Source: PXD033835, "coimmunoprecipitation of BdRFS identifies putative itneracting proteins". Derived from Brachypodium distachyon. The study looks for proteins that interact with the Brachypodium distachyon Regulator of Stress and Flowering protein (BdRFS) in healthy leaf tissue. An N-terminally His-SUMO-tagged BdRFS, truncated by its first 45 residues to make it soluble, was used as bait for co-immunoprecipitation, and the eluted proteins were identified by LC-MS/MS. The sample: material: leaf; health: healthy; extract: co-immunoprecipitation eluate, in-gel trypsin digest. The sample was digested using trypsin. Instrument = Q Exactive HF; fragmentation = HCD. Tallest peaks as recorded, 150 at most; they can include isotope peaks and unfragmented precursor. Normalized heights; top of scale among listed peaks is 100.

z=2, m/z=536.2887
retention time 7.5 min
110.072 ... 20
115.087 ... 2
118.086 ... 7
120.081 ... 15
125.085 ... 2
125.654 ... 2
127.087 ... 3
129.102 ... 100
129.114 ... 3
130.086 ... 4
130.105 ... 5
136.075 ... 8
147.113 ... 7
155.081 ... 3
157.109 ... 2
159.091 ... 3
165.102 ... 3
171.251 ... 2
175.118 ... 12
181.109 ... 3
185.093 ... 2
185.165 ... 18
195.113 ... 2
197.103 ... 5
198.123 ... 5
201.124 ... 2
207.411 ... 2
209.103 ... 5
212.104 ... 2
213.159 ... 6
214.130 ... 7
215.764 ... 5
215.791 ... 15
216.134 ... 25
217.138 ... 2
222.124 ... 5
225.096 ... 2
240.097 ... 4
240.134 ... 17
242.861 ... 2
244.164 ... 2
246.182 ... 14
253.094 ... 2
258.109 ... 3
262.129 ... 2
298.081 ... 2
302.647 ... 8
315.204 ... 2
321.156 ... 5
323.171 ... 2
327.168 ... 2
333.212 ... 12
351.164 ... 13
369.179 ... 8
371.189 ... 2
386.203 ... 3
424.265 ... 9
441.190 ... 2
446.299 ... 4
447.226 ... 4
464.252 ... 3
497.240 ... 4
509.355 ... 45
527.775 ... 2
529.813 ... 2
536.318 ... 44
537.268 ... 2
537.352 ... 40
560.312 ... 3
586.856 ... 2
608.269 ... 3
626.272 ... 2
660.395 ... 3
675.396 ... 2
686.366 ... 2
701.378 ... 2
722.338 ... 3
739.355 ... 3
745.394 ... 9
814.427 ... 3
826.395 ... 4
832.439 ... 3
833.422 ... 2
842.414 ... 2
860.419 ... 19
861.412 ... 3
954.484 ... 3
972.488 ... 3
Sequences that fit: {"[Gln->pyro-Glu]-QKEQELSKV": "high, 99%"}
PTMs: cyclisation to pyroglutamate on the N-terminus | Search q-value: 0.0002 | Organism: Brachypodium distachyon | Precursor neutral mass: 1070.563 Da | Order not fixed by the main ion series: Q1-K2
Fragment matches: y1 (118.086), y2 (246.182), y3 (333.212), y4 (446.299), y7 (832.439), b2 (240.134), b3 (369.179), b4 (497.240), b5 (626.272), b6 (739.355), b7 (826.395), b8 (954.484), y3-H2O (315.204), y6-NH3 (686.366), y7-H2O (814.427), b2-H2O (222.124), b3-H2O (351.164), b5-H2O (608.269), b6-NH3 (722.338), parent-NH3(2+) (527.775), internal-KEQ (386.203)